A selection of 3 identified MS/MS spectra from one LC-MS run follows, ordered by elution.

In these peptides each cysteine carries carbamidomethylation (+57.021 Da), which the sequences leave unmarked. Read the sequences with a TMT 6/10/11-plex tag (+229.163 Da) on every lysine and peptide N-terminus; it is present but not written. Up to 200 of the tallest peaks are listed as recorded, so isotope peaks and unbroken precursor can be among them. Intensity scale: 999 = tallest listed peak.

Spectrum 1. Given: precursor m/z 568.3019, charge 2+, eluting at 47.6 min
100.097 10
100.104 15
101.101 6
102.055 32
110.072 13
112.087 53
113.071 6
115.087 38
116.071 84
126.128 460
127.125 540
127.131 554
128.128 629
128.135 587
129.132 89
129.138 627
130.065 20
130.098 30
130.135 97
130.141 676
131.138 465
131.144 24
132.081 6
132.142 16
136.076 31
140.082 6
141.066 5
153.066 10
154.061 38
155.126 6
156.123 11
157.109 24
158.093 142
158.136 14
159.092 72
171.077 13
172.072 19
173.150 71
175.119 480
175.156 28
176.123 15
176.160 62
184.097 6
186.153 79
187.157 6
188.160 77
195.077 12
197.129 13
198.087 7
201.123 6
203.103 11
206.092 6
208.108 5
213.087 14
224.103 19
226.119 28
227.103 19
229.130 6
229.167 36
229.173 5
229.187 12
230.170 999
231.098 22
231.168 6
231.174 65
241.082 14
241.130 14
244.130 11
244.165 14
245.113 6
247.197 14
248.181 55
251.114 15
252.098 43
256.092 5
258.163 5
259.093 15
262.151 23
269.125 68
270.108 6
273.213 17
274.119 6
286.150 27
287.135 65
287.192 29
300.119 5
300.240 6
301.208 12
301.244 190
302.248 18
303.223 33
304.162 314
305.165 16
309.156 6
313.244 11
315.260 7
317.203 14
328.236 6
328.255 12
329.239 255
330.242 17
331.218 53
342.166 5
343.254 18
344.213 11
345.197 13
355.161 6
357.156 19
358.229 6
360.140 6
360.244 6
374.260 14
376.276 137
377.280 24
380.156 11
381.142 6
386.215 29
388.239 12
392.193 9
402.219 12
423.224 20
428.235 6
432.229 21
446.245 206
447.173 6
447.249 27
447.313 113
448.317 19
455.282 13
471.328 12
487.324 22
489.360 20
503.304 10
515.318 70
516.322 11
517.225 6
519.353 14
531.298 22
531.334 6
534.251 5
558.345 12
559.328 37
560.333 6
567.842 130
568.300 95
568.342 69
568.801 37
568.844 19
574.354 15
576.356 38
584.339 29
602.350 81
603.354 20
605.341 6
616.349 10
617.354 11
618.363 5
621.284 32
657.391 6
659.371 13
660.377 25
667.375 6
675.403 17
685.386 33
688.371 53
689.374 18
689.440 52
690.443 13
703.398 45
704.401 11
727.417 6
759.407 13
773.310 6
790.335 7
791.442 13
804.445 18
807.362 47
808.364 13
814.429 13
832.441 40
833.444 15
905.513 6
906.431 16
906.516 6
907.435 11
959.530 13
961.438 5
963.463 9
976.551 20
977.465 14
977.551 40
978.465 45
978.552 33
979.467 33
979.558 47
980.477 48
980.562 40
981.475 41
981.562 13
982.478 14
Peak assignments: 102.06 (imm E), 112.09 (imm R-NH3), 126.13 (tag reporter), 127.13 (tag reporter), 127.13 (tag reporter), 128.13 (tag reporter), 128.14 (tag reporter), 129.13 (tag reporter), 129.14 (tag reporter), 130.14 (tag reporter), 130.14 (tag reporter), 131.14 (tag reporter), 131.14 (tag reporter), 132.14 (tag reporter isotope), 157.11 (y1-H2O), 158.09 (y1-NH3), 159.09 (imm W), 175.12 (y1), 176.12 (y1 isotope), 230.17 (cleaved tag), 231.17 (cleaved tag isotope), 286.15 (y2-H2O), 287.14 (y2-NH3), 301.24 (a1), 302.25 (a1 isotope), 304.16 (y2), 305.17 (y2 isotope), 329.24 (b1), 330.24 (b1 isotope), 360.14 (int TEE), 447.17 (int STEE), 487.32 (a2), 515.32 (b2), 516.32 (b2 isotope), 517.23 (y4-NH3), 534.25 (y4), 568.30 (precursor++), 568.80 (precursor++ isotope), 574.35 (a3), 584.34 (b3-H2O), 602.35 (b3), 603.35 (b3 isotope), 621.28 (y5), 675.40 (a4), 685.39 (b4-H2O), 703.40 (b4), 704.40 (b4 isotope), 790.34 (y6-NH3), 804.45 (a5), 807.36 (y6), 808.36 (y6 isotope), 814.43 (b5-H2O), 832.44 (b5), 833.44 (b5 isotope)
Ranking:
1) VWSTEER: fairly confident, 85%
2) another sequence or form: doubtful, 15%
Precursor error: +1.8 ppm
Share of listed intensity explained: 71%

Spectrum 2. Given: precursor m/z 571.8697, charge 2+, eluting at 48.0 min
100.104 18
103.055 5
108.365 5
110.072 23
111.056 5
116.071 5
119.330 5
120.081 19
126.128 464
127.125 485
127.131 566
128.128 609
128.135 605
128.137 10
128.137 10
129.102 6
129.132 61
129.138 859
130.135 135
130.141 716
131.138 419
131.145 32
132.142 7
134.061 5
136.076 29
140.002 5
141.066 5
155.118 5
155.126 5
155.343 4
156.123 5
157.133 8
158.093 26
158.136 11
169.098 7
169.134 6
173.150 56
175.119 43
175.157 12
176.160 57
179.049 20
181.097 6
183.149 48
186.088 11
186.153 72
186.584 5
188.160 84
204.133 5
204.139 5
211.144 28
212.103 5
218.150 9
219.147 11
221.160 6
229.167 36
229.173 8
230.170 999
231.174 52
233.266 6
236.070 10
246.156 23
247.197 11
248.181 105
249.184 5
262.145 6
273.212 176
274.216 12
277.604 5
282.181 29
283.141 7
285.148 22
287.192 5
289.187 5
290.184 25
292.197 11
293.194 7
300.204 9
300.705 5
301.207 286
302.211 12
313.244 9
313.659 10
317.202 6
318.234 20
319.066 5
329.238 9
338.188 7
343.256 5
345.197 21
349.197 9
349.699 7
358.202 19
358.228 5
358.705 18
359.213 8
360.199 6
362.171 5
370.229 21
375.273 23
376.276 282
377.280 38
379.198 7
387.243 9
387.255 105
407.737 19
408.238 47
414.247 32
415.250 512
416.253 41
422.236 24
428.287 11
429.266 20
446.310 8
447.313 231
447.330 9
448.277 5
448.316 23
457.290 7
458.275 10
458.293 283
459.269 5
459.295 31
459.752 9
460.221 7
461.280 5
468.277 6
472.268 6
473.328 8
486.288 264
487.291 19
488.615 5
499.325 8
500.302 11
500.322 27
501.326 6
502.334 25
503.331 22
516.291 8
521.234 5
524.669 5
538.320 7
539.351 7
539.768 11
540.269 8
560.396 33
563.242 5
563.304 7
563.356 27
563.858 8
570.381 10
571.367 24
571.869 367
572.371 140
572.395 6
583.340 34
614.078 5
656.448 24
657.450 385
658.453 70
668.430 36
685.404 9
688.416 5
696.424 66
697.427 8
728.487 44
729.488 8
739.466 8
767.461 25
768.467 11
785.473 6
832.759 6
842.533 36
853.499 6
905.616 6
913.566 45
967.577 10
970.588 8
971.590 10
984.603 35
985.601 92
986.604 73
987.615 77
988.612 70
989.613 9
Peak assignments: 126.13 (tag reporter), 127.13 (tag reporter), 127.13 (tag reporter), 128.13 (tag reporter), 128.14 (tag reporter), 128.14 (tag reporter), 128.14 (tag reporter), 129.13 (tag reporter), 129.14 (tag reporter), 130.14 (tag reporter), 130.14 (tag reporter), 131.14 (tag reporter), 131.15 (tag reporter), 132.14 (tag reporter isotope), 158.09 (int NA-CO), 169.10 (int AP), 183.15 (int PL-CO), 186.09 (int NA), 211.14 (int PL), 230.17 (cleaved tag), 231.17 (cleaved tag isotope), 273.21 (a1), 274.22 (a1 isotope), 282.18 (int APL), 283.14 (int NAP), 301.21 (b1), 302.21 (b1 isotope), 376.28 (y1), 377.28 (y1 isotope), 387.26 (a2), 415.25 (b2), 416.25 (b2 isotope), 447.31 (y2), 448.32 (y2 isotope), 458.29 (a3), 459.30 (a3 isotope), 468.28 (b3-H2O), 486.29 (b3), 487.29 (b3 isotope), 560.40 (y3), 563.36 (precursor-NH3++), 563.86 (precursor-NH3++ isotope), 571.87 (precursor++), 572.37 (precursor++ isotope), 583.34 (b4), 657.45 (y4), 658.45 (y4 isotope), 668.43 (a5), 696.42 (b5), 697.43 (b5 isotope), 728.49 (y5), 729.49 (y5 isotope), 739.47 (a6), 767.46 (b6), 768.47 (b6 isotope), 842.53 (y6)
Ranking:
1) ANAPLAK: fairly confident, 85%
2) another sequence or form: doubtful, 15%
Precursor error: +2.1 ppm
Share of listed intensity explained: 83%
Protein match: Enoyl-ACP reductase (EMIHUDRAFT_462385, R1DPI9)
Protein positions: 297-303

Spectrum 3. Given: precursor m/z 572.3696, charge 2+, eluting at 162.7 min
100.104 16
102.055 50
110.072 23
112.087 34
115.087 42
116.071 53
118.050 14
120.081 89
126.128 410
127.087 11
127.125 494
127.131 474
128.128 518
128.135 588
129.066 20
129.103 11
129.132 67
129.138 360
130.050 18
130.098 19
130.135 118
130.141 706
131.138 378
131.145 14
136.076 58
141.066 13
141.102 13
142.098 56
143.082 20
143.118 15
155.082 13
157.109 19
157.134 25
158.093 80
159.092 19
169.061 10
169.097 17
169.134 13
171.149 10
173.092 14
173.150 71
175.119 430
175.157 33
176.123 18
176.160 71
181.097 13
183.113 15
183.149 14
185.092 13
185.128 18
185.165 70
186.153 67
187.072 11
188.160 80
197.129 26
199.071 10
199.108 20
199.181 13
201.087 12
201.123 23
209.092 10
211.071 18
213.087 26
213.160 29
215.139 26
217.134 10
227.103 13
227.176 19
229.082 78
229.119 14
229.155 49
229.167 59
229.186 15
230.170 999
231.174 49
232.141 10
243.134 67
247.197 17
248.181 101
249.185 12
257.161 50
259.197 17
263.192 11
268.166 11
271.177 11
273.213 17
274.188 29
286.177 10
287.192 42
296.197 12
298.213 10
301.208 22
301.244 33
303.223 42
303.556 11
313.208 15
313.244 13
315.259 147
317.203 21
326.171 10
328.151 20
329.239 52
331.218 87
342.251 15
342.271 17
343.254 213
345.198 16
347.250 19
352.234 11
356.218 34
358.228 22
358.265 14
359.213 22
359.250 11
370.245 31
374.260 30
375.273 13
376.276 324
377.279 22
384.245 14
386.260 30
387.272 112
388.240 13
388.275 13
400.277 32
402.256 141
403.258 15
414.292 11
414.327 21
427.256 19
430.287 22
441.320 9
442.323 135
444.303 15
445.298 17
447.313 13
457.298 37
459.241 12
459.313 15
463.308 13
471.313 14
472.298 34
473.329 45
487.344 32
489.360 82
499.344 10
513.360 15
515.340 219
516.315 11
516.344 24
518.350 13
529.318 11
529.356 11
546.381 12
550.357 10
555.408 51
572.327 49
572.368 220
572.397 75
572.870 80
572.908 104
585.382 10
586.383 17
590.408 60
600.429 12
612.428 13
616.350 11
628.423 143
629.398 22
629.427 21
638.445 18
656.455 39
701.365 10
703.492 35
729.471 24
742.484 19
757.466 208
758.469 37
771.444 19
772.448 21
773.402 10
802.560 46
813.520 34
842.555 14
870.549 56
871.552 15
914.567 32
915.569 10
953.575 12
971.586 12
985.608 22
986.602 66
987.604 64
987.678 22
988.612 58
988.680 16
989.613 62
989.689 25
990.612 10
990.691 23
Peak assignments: 102.06 (imm E), 112.09 (imm R-NH3), 126.13 (tag reporter), 127.13 (tag reporter), 127.13 (tag reporter), 128.13 (tag reporter), 128.14 (tag reporter), 129.13 (tag reporter), 129.14 (tag reporter), 130.14 (tag reporter), 130.14 (tag reporter), 131.14 (tag reporter), 131.15 (tag reporter), 157.11 (y1-H2O), 158.09 (y1-NH3), 175.12 (y1), 176.12 (y1 isotope), 230.17 (cleaved tag), 231.17 (cleaved tag isotope), 257.16 (y2-NH3), 274.19 (y2), 298.21 (int AIL), 303.22 (a1), 331.22 (b1), 356.22 (int ILE), 370.25 (y3-NH3), 374.26 (a2), 384.25 (b2-H2O), 387.27 (y3), 388.28 (y3 isotope), 402.26 (b2), 403.26 (b2 isotope), 427.26 (int AILE), 487.34 (a3), 515.34 (b3), 516.32 (y4), 516.34 (b3 isotope), 572.37 (precursor++), 572.87 (precursor++ isotope), 600.43 (a4), 628.42 (b4), 629.40 (y5), 629.43 (b4 isotope), 729.47 (a5), 742.48 (y6), 757.47 (b5), 758.47 (b5 isotope), 813.52 (y7), 842.56 (a6), 870.55 (b6), 871.55 (b6 isotope)
Ranking:
1) TAILELVR: fairly confident, 90%
Precursor error: +1.8 ppm
Share of listed intensity explained: 62%

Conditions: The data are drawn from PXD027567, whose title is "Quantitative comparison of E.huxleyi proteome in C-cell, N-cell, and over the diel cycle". The sample under study is from Emiliania huxleyi. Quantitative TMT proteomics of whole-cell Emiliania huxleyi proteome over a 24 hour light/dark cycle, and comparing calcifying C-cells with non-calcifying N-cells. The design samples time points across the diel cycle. Digestion protease: trypsin. Instrument: Q Exactive HF, HCD.